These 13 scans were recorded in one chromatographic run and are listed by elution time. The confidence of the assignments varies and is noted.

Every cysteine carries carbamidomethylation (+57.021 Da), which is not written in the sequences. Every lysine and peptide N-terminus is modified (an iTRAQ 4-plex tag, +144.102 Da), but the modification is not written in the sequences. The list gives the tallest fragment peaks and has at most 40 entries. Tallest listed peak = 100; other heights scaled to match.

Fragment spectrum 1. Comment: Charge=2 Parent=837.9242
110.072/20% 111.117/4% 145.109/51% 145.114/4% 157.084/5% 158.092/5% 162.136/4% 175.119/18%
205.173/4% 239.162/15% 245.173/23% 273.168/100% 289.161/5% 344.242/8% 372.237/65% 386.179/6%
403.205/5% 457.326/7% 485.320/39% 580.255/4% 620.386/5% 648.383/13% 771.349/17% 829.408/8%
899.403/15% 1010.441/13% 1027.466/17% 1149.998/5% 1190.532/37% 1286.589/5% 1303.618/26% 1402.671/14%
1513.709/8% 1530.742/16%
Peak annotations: 175.119 is y(1) +R, 289.161 is y(2) +N, 403.205 is y(3) +N, 771.349 is y(7), 386.179 is y(7)^2, 899.403 is y(8) +Q, 1027.466 is y(9) +Q, 1190.532 is y(10) +Y, 1303.618 is y(11) +L, 1402.671 is y(12) +V, 273.168 is b(1) +Q, 372.237 is b(2) +V, 485.320 is b(3) +L, 648.383 is b(4) +Y, 158.092 is y(1)-17, 580.255 is y(5)-17, 1010.441 is y(9)-17, 1286.589 is y(11)-17, 245.173 is a(1), 344.242 is a(2), 457.326 is a(3), 620.386 is a(4), 829.408 is parent-17^2, 110.072 is imm H, 145.109 is whole tag
Peptide call: QVLYQQSSGHNNR - 0.99
Error: -1.0 ppm
Bonds covered: 9 of 12
Source protein: Mammalian ependymin-related protein 1 (Epdr1, Q99M71)
Precursor neutral mass: 1673.834 Da

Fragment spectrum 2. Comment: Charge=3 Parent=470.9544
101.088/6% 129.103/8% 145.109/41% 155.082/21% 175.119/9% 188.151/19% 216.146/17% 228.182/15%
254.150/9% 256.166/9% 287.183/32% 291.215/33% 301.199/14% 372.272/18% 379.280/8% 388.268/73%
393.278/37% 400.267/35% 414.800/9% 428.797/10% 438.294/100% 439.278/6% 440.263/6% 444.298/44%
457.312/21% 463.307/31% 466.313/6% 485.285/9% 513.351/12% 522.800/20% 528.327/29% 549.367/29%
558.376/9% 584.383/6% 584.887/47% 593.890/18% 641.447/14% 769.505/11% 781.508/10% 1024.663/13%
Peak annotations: 291.215 is y(1) +K, 388.268 is y(2) +P, 216.146 is b(1) +A, 287.183 is b(2) +A, 400.267 is b(3) +I, 513.351 is b(4) +L, 393.278 is b(5)^2 +K, 428.797 is b(6)^2 +A, 528.327 is y(4)-98, 549.367 is y(8)-98^2, 463.307 is b(7)-98^2, 188.151 is a(1), 372.272 is a(3), 438.294 is parent-98^3, 145.109 is whole tag
Peptide call: AAILKAS[+79.9663]PK - 0.99
Error: +2.9 ppm
Bonds covered: 8 of 8
Precursor neutral mass: 1409.841 Da

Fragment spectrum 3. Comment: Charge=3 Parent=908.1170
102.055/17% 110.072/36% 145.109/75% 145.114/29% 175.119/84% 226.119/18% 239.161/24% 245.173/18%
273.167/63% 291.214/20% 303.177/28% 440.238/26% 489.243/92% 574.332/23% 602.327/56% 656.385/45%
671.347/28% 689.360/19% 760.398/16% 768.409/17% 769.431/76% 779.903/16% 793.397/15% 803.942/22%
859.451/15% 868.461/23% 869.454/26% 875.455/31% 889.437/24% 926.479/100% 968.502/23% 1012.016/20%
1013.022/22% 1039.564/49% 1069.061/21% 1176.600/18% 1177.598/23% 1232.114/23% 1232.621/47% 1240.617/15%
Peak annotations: 175.119 is y(1) +R, 303.177 is y(2) +Q, 440.238 is y(3) +H, 768.409 is y(6) +SQL, 869.454 is y(7) +T, 926.479 is y(8) +G, 1039.564 is y(9) +L, 656.385 is y(10)^2 +K, 769.431 is y(12)^2 +PE, 273.167 is b(1) +Q, 489.243 is b(3) +SE, 602.327 is b(4) +L, 689.360 is b(5) +S, 760.398 is b(6) +A, 889.437 is b(7) +E, 803.942 is y(13)-98^2, 868.461 is y(14)-98^2, 968.502 is y(16)-98^2, 1012.016 is y(17)-98^2, 1176.600 is y(20)-98^2, 671.347 is b(5)-18, 793.397 is b(12)-98^2, 245.173 is a(1), 574.332 is a(4), 875.455 is parent-98^3, 102.055 is imm E, 110.072 is imm H, 145.109 is whole tag
Peptide call: QSELSAEES[+79.9663]PEKLGTSQLHQR - 0.99
Error: +2.8 ppm
Bonds covered: 15 of 20
Source protein: Coiled-coil domain-containing protein 93 (Ccdc93, Q7TQK5)
Precursor neutral mass: 2721.329 Da

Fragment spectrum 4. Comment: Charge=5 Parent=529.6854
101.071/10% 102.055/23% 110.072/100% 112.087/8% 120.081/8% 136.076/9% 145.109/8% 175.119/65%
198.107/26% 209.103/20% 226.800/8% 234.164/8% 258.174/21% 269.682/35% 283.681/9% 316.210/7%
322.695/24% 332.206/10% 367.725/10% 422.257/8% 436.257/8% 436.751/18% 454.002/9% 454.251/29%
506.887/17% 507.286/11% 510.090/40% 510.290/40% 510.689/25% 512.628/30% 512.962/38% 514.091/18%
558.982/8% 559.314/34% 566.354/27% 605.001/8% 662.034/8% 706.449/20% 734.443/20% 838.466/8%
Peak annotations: 175.119 is y(1) +R, 258.174 is y(4)^2 +LAR, 322.695 is y(5)^2 +E, 436.751 is y(7)^2 +VE, 512.628 is y(13)^3, 566.354 is b(4), 283.681 is b(4)^2, 332.206 is b(5)^2 +P, 734.443 is b(6) +A, 367.725 is b(6)^2, 436.257 is b(7)^2 +H, 838.466 is y(15)-98^2, 706.449 is a(6), 510.090 is parent-98^5, 209.103 is int(AH), 102.055 is imm E, 110.072 is imm H, 112.087 is imm R-17, 145.109 is whole tag, 510.290 is parent-98^5 iso1, 512.962 is y(13)^3 iso1
Peptide call: RPPAPAHAS[+79.9663]PIRAPEVEELARR - 0.90
Error: +1.0 ppm
Bonds covered: 9 of 21
Source protein: Nestin (Nes, Q6P5H2)
Precursor neutral mass: 2643.391 Da

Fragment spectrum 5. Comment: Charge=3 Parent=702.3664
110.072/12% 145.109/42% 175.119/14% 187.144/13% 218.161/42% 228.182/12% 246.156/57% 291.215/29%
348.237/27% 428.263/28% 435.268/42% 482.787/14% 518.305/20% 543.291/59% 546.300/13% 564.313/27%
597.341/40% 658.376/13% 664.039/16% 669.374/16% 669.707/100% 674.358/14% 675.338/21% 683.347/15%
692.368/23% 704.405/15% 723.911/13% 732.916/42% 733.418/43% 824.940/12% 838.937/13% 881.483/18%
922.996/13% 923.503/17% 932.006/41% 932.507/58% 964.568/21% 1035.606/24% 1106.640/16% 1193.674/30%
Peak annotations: 291.215 is y(1) +K, 348.237 is y(2) +G, 435.268 is y(3) +S, 564.313 is y(4) +E, 692.368 is y(5) +Q, 964.568 is y(6) +K, 482.787 is y(6)^2, 1035.606 is y(7) +A, 518.305 is y(7)^2, 1106.640 is y(8) +A, 1193.674 is y(9) +S, 597.341 is y(9)^2, 704.405 is y(11)^2 +TI, 732.916 is y(12)^2 +G, 246.156 is b(1) +T, 546.300 is y(4)-18, 674.358 is y(5)-18, 675.338 is y(5)-17, 723.911 is y(12)-18^2, 824.940 is y(14)-98^2, 881.483 is y(15)-98^2, 428.263 is b(3)-98, 543.291 is b(4)-98, 658.376 is b(11)-98^2, 218.161 is a(1), 669.707 is parent-98^3, 145.109 is whole tag, 733.418 is y(12)^2 iso1
Peptide call: TIS[+79.9663]DGTISAAKQESGK - 0.90; alternatively TISDGT[+79.9663]ISAAKQESGK - 0.05
Positional isomers that this scan does not fully resolve.
Error: -0.2 ppm
Bonds covered: 12 of 15
Source protein: Formin-binding protein 1-like (Fnbp1l, Q8K012)
Precursor neutral mass: 2104.077 Da

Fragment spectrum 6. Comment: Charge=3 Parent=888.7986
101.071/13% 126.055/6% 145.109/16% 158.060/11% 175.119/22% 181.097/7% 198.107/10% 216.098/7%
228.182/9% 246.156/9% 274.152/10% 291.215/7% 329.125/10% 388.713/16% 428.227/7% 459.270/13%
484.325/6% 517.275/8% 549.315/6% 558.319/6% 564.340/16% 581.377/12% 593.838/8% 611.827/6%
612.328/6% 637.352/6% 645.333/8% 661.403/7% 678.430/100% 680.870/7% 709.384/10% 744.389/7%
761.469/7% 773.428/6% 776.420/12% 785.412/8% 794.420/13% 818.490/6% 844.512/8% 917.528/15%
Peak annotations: 175.119 is y(1) +R, 484.325 is y(4) +PLV, 581.377 is y(5) +P, 678.430 is y(6) +P, 274.152 is b(1) +E, 517.275 is b(4) +ATA, 645.333 is b(5) +Q, 917.528 is b(6) +K, 459.270 is b(6)^2, 558.319 is b(8)^2 +PT, 593.838 is b(9)^2 +A, 637.352 is b(10)^2 +S, 680.870 is b(11)^2 +S, 709.384 is b(12)^2 +G, 661.403 is y(6)-17, 761.469 is y(7)-98, 428.227 is b(3)-18, 549.315 is b(8)-18^2, 744.389 is b(13)-17^2, 794.420 is b(14)-18^2, 246.156 is a(1), 101.071 is imm Q, 145.109 is whole tag
Peptide call: EATAQKPTASSGSTVTT[+79.9663]PPPLVR - 0.80; alternatively EATAQKPTASSGST[+79.9663]VTTPPPLVR - 0.10; alternatively EATAQKPTASSGS[+79.9663]TVTTPPPLVR - 0.10
Positional isomers that this scan does not fully resolve.
Source protein: Transcriptional repressor p66 alpha (Gatad2a, Q8CHY6)
Precursor neutral mass: 2663.374 Da

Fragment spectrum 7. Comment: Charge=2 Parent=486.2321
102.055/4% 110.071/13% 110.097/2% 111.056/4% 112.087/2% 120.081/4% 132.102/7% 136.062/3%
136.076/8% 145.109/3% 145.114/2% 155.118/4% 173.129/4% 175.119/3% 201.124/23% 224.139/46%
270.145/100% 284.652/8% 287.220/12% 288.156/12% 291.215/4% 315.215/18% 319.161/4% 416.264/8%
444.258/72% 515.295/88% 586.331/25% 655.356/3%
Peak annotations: 132.102 is y(1) +L, 315.215 is b(2) +GL, 444.258 is b(3) +E, 515.295 is b(4) +A, 586.331 is b(5) +A, 201.124 is y(2)-98, 288.156 is y(3)-98, 655.356 is b(6)-18, 287.220 is a(2), 416.264 is a(3), 102.055 is imm E, 145.109 is whole tag
Peptide call: GLEAASS[+79.9663]L - 0.75; alternatively GLEAAS[+79.9663]SL - 0.20
Positional isomers that this scan does not fully resolve.
Source protein: Ribonuclease H2 subunit A (Rnaseh2a, Q9CWY8)
Precursor neutral mass: 970.450 Da

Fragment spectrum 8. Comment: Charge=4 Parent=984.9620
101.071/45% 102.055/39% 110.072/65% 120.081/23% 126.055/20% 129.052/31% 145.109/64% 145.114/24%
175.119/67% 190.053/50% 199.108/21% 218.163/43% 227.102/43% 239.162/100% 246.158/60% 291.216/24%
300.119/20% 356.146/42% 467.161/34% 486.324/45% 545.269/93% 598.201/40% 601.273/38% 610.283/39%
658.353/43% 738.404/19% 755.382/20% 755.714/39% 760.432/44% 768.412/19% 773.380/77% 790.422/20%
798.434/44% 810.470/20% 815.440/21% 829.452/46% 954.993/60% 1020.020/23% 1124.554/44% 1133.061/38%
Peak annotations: 175.119 is y(1) +R, 760.432 is y(8), 246.158 is b(1) +T, 545.269 is b(4) +PSD, 658.353 is b(5) +L, 773.380 is b(6) +D, 829.452 is y(9)-98, 798.434 is y(15)-98^2, 954.993 is y(18)-98^2, 218.163 is a(1), 300.119 is int(PSD), 356.146 is int(EPE), 102.055 is imm E, 145.109 is whole tag
Peptide call: TPSDLDSTGNSLNEPEEPTDIPERRDS[+79.9663]GVGASLTR - 0.70; alternatively TPSDLDSTGNSLNEPEEPTDIPERRDSGVGAS[+79.9663]LTR - 0.10; alternatively TPSDLDSTGNSLNEPEEPTDIPERRDSGVGASLT[+79.9663]R - 0.05
Positional isomers that this scan does not fully resolve.
Source protein: Rho GTPase-activating protein 7 (Dlc1, Q9R0Z9)
Precursor neutral mass: 3935.819 Da

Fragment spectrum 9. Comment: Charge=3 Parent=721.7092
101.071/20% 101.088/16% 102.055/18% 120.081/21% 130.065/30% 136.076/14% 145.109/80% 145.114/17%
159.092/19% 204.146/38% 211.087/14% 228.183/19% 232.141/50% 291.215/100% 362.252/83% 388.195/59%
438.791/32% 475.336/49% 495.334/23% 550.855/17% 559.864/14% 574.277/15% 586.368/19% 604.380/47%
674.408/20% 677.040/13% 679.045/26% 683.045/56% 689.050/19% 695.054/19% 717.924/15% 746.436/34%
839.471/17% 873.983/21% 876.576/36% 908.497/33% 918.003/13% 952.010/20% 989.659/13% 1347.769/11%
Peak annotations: 291.215 is y(1) +K, 362.252 is y(2) +A, 475.336 is y(3) +I, 604.380 is y(4) +E, 876.576 is y(5) +K, 438.791 is y(5)^2, 989.659 is y(6) +L, 495.334 is y(6)^2, 674.408 is y(9)^2 +TEQ, 717.924 is y(10)^2 +S, 746.436 is y(11)^2 +G, 839.471 is y(12)^2 +W, 232.141 is b(1) +S, 586.368 is y(4)-18, 550.855 is y(7)-17^2, 873.983 is y(13)-98^2, 388.195 is b(3)-98, 574.277 is b(4)-98, 204.146 is a(1), 689.050 is parent-98^3, 101.071 is imm Q, 102.055 is imm E, 159.092 is imm W, 145.109 is whole tag
Peptide call: SSS[+79.9663]WGSTEQLKEIAK - 0.85; alternatively SS[+79.9663]SWGSTEQLKEIAK - 0.15
Positional isomers that this scan does not fully resolve.
Error: +3.3 ppm
Bonds covered: 11 of 14
Source protein: Protein FAM117B (Fam117b, Q3U3E2)
Precursor neutral mass: 2162.106 Da

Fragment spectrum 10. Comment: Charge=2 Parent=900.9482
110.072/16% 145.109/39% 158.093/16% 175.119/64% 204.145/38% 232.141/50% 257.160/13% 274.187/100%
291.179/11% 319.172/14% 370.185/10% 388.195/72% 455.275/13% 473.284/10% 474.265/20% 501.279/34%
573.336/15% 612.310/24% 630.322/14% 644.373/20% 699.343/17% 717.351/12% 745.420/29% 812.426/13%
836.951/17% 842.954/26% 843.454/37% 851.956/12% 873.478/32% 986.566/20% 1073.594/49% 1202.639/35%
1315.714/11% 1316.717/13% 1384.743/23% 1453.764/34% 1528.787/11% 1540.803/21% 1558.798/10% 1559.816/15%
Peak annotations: 175.119 is y(1) +R, 274.187 is y(2) +V, 474.265 is y(4) +AE, 573.336 is y(5) +V, 644.373 is y(6) +A, 745.420 is y(7) +T, 873.478 is y(8) +Q, 986.566 is y(9) +L, 1073.594 is y(10) +S, 1202.639 is y(11) +E, 1315.714 is y(12) +L, 232.141 is b(1) +S, 319.172 is b(2) +S, 158.093 is y(1)-17, 257.160 is y(2)-17, 1384.743 is y(13)-98, 388.195 is b(3)-98, 501.279 is b(4)-98, 630.322 is b(5)-98, 717.351 is b(6)-98, 1528.787 is b(14)-98, 204.145 is a(1), 291.179 is a(2), 851.956 is parent-98^2, 145.109 is whole tag, 1316.717 is y(12) iso1
Peptide call: SSS[+79.9663]LESLQTAVAEVR - 0.99
Error: +1.7 ppm
Bonds covered: 13 of 14
Source protein: Partitioning defective 3 homolog B (Pard3b, Q9CSB4)
Precursor neutral mass: 1799.882 Da

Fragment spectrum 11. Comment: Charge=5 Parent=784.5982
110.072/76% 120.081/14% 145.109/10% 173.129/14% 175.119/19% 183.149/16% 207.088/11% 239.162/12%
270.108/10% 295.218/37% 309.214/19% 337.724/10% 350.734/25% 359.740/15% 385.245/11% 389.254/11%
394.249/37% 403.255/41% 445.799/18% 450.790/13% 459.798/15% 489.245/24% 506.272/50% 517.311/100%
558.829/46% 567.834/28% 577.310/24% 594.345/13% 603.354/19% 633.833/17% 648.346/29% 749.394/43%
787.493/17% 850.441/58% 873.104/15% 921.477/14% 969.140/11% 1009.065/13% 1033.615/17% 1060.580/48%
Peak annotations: 175.119 is y(1) +R, 506.272 is y(4) +PFS, 577.310 is y(5) +A, 648.346 is y(6) +A, 749.394 is y(7) +T, 850.441 is y(8) +T, 1060.580 is y(10) +PL, 309.214 is b(3)^2 +KSL, 359.740 is b(4)^2 +T, 403.255 is b(5)^2 +S, 459.798 is b(6)^2 +L, 1033.615 is b(7) +D, 517.311 is b(7)^2, 567.834 is b(8)^2 +T, 603.354 is b(9)^2 +A, 1009.065 is b(16)^2, 489.245 is y(4)-17, 633.833 is y(12)-98^2, 350.734 is b(4)-18^2, 787.493 is b(5)-18, 394.249 is b(5)-18^2, 450.790 is b(6)-18^2, 558.829 is b(8)-18^2, 594.345 is b(9)-18^2, 110.072 is imm H, 120.081 is imm F, 145.109 is whole tag
Peptide call: KSLTSLDTALAELRDNHSQADHS[+79.9663]PLTTAAPFSR - 0.95
Error: +0.8 ppm
Bonds covered: 15 of 32
Precursor neutral mass: 3917.955 Da

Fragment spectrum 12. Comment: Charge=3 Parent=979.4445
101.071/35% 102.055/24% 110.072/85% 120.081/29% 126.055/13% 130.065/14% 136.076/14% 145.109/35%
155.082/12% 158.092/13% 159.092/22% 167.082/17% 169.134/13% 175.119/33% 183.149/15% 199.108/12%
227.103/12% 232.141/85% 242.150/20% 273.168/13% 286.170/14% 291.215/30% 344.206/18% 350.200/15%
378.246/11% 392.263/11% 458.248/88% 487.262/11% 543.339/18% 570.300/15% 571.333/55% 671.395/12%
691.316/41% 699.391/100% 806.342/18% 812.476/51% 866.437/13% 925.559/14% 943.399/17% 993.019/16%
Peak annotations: 175.119 is y(1) +R, 232.141 is y(2) +G, 691.316 is y(6), 806.342 is y(7) +D, 943.399 is y(8) +H, 273.168 is b(2) +GA, 344.206 is b(3) +A, 458.248 is b(4) +N, 571.333 is b(5) +L, 699.391 is b(6) +Q, 812.476 is b(7) +L, 925.559 is b(8) +I, 158.092 is y(1)-17, 543.339 is a(5), 671.395 is a(6), 242.150 is int(LQ), 101.071 is imm Q, 102.055 is imm E, 110.072 is imm H, 159.092 is imm W, 145.109 is whole tag
Peptide call: GAANLQLIQALSDS[+79.9663]EEEHDSAWDGR - 0.50; alternatively GAANLQLIQALS[+79.9663]DSEEEHDSAWDGR - 0.45
Positional isomers that this scan does not fully resolve.
Source protein: DDB1- and CUL4-associated factor 11 (Dcaf11, Q91VU6)
Precursor neutral mass: 2935.312 Da

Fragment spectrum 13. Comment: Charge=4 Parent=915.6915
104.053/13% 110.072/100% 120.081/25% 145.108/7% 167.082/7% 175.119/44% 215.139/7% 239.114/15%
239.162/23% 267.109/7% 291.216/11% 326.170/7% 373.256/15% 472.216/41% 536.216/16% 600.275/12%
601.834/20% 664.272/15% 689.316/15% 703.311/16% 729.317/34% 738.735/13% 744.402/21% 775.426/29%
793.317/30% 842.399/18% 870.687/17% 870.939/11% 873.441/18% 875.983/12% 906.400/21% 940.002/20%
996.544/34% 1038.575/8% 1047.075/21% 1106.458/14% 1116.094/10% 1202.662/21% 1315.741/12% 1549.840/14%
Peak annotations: 175.119 is y(1) +R, 373.256 is y(3) +VV, 744.402 is y(6) +NQE, 873.441 is y(7) +E, 1202.662 is y(9) +GK, 601.834 is y(9)^2, 1315.741 is y(10) +L, 1549.840 is y(12) +SF, 775.426 is y(12)^2, 940.002 is y(15)^2 +ETV, 996.544 is y(16)^2 +L, 1047.075 is y(17)^2 +T, 536.216 is b(3) +M[+15.9949]ED, 664.272 is b(4) +Q, 793.317 is b(5) +E, 906.400 is b(6) +L, 472.216 is b(3)-64, 600.275 is b(4)-64, 729.317 is b(5)-64, 842.399 is b(6)-64, 1106.458 is b(8)-98, 215.139 is int(TL), 239.114 is int(HT), 267.109 is int(EH), 104.053 is imm M, 110.072 is imm H, 120.081 is imm F, 145.108 is whole tag
Peptide call: M[+15.9949]EDQELMS[+79.9663]PEHTLETVSFLGKENQEVVR - 0.98
Error: +6.3 ppm
Bonds covered: 14 of 27
Source protein: Nestin (Nes, Q6P5H2)
Precursor neutral mass: 3658.737 Da

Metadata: Organism: Mus musculus. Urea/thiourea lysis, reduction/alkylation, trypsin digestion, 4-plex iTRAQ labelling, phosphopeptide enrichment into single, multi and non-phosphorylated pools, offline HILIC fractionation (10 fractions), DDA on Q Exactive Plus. Sample conditions: material: primary astrocytes; extract: singly phosphorylated peptides; fraction: 2. Peptides were produced with trypsin as the protease.